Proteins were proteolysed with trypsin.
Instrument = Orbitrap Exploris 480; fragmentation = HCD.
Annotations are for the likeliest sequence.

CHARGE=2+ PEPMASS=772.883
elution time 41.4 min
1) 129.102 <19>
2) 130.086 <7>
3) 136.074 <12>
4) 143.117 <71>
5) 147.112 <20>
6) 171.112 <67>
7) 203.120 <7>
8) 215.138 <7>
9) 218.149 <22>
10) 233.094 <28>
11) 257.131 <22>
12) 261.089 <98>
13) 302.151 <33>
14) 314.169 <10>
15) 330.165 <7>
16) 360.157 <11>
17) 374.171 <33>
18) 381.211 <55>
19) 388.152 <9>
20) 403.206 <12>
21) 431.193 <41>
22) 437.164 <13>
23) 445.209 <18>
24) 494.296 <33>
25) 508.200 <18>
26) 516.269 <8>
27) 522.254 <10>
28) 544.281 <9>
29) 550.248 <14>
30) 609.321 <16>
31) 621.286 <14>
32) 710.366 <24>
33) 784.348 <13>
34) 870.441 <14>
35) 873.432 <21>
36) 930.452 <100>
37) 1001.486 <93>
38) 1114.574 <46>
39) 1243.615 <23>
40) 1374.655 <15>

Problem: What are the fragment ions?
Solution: 147.112 -> y1 | 218.149 -> y2 | 381.211 -> y3 | 494.296 -> y4 | 609.321 -> y5 | 710.366 -> y6 | 873.432 -> y7 | 930.452 -> y8 | 1001.486 -> y9 | 1114.574 -> y10 | 1243.615 -> y11 | 1374.655 -> y12 | 171.112 -> b2 | 302.151 -> b3 | 431.193 -> b4 | 544.281 -> b5 | 129.102 -> y1-H2O | 130.086 -> y1-NH3 | 143.117 -> a2 | 233.094 -> ME-CO internal | 261.089 -> ME internal | 314.169 -> ELA internal | 330.165 -> TDI internal | 360.157 -> VME internal | 374.171 -> MEL internal | 437.164 -> GYTD internal | 445.209 -> MELA internal | 136.074 -> Y immonium

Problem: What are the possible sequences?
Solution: AVMELAGYTDIYAK (secure)

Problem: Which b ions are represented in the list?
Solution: b2, b3, b4 and b5.

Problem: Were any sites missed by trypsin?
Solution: The peptide contains none.